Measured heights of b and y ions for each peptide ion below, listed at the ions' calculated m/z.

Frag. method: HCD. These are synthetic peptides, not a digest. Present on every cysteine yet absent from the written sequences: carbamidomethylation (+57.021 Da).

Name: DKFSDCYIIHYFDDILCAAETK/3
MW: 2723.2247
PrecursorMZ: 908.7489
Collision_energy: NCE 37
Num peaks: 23
147.113 58 y1
244.129 90 b2
248.160 100 y2
377.203 32 y3
391.198 70 b3
448.240 39 y4
478.230 11 b4
519.277 42 y5
593.257 20 b5
640.292 11 b10++
679.308 61 y6
753.287 15 b6
791.864 20 y13++
792.392 49 y7
910.385 33 b14++
916.351 11 b7
1020.503 17 y9
1029.435 28 b8
1135.530 29 y10
1142.519 22 b9
1282.598 33 y11
1445.662 27 y12
1582.721 17 y13

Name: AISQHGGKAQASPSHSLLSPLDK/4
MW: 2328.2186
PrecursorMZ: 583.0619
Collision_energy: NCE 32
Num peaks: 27
147.113 74 y1
185.128 54 b2
262.140 37 y2
272.160 15 b3
472.277 64 y4
486.580 24 b15+++
489.759 17 b10++
515.590 51 b16+++
537.278 67 b5
553.285 22 b17+++
559.309 60 y5
560.309 14 y16+++
579.316 34 y17+++
594.299 15 b6
597.330 42 y11++
598.323 48 y18+++
644.010 63 y19+++
652.341 21 b20+++
660.836 35 b14++
672.393 58 y6
676.364 18 y13++
715.706 100 y21+++
728.378 17 b22+++
729.366 17 b15++
740.394 38 y14++
775.912 25 y15++
872.509 52 y8

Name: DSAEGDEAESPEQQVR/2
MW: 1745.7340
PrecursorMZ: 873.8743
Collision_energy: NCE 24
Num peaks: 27
175.119 15 y1
203.066 4 b2
274.103 10 b3
274.187 11 y2
402.246 11 y3
403.146 20 b4
460.167 7 b5
530.305 8 y4
575.194 13 b6
659.347 2 y5
672.805 4 y12++
704.237 18 b7
737.326 13 y13++
756.400 93 y6
772.845 11 y14++
775.274 21 b8
816.361 2 y15++
843.432 100 y7
904.317 23 b9
972.474 54 y8
991.349 20 b10
1043.512 46 y9
1172.554 20 y10
1287.581 12 y11
1344.603 35 y12
1473.645 5 y13
1572.630 3 b15

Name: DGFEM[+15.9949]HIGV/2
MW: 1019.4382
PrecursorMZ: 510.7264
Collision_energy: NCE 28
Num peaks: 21
118.086 16 y1
173.056 24 b2
175.108 38 y2
288.192 7 y3
320.124 22 b3
351.168 5 y6++
367.134 2 b6++
423.676 1 b7++
424.702 58 y7++
425.251 36 y4
449.167 6 b4
452.187 3 b8++
453.213 10 y8++
572.286 58 y5
596.202 2 b5
701.329 100 y6
733.261 16 b6
846.345 12 b7
848.397 18 y7
903.367 9 b8
905.419 3 y8

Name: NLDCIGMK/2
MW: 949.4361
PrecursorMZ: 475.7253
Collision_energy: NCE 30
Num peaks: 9
147.113 19 y1
228.134 14 b2
278.153 9 y2
335.175 40 y3
418.704 3 y7++
448.259 11 y4
608.289 34 y5
723.316 100 y6
836.400 9 y7

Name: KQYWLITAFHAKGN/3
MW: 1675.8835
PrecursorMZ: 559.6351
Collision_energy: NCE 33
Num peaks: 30
133.061 67 y1
190.082 9 y2
257.161 12 b2
263.640 34 y5++
318.177 30 y3
337.174 23 y6++
360.197 6 b5++
372.693 11 y7++
389.214 52 y4
416.739 6 b6++
420.224 14 b3
423.217 28 y8++
467.263 12 b7++
479.759 16 y9++
526.273 73 y5
536.301 12 y10++
606.303 39 b4
629.341 7 y11++
673.342 46 y6
680.364 11 b11++
710.872 9 y12++
719.388 100 b5
744.379 41 y7
832.472 26 b6
845.426 81 y8
933.519 11 b7
958.510 45 y9
1004.556 15 b8
1071.595 21 y10
1257.674 8 y11

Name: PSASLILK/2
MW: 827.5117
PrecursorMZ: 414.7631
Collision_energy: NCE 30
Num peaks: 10
147.113 51 y1
185.092 17 b2
260.197 36 y2
343.161 8 b4
373.281 10 y3
456.245 17 b5
569.329 15 b6
573.397 11 y5
644.434 38 y6
731.466 100 y7

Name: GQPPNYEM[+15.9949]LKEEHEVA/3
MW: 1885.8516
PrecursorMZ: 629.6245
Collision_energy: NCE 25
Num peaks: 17
186.087 40 b2
189.123 3 y2
283.140 2 b3
318.166 1 y3
455.225 1 y4
551.266 1 y9++
584.267 1 y5
615.787 1 y10++
697.319 1 y11++
713.310 1 y6
754.340 1 y12++
802.867 11 y13++
841.405 1 y7
851.393 100 y14++
954.489 1 y8
1101.525 1 y9
1393.630 1 y11

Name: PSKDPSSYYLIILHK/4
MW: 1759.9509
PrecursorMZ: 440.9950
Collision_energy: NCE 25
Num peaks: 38
147.113 5 y1
157.097 1 b3++
185.092 4 b2
199.132 1 y3++
214.611 7 b4++
255.674 14 y4++
263.137 2 b5++
284.172 28 y2
306.653 3 b6++
312.216 13 y5++
313.187 3 b3
350.169 1 b7++
368.758 5 y6++
397.256 46 y3
428.214 6 b4
431.701 25 b8++
445.255 4 y11+++
450.289 3 y7++
510.340 100 y4
513.232 74 b9++
531.821 2 y8++
538.956 1 b14+++
555.307 9 y14+++
569.774 53 b10++
575.337 6 y9++
612.299 5 b6
618.853 2 y10++
623.424 40 y5
626.316 13 b11++
667.379 5 y11++
682.858 1 b12++
699.331 2 b7
724.893 1 y12++
736.508 6 y6
862.394 10 b8
899.571 3 y7
1025.457 9 b9
1138.542 5 b10

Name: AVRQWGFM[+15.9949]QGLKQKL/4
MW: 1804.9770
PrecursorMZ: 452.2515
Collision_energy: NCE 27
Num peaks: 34
132.102 10 y1
164.111 2 b3++
171.113 13 b2
228.140 4 b4++
260.197 11 y2
315.221 1 y5++
321.180 10 b5++
327.214 13 b3
343.732 2 y6++
349.690 14 b6++
370.211 7 y9+++
388.255 6 y3
389.218 2 y10+++
407.761 3 y7++
423.224 1 b7++
451.245 3 y11+++
455.272 29 b4
481.279 33 y8++
496.742 1 b8++
516.350 11 y4
545.964 100 y13+++
554.813 40 y9++
578.987 48 y14+++
583.324 83 y10++
589.282 1 b10++
629.434 3 y5
641.352 4 b5
676.363 10 y11++
686.456 12 y6
698.373 10 b6
814.515 6 y7
845.442 2 b7
961.550 2 y8
1120.536 1 b9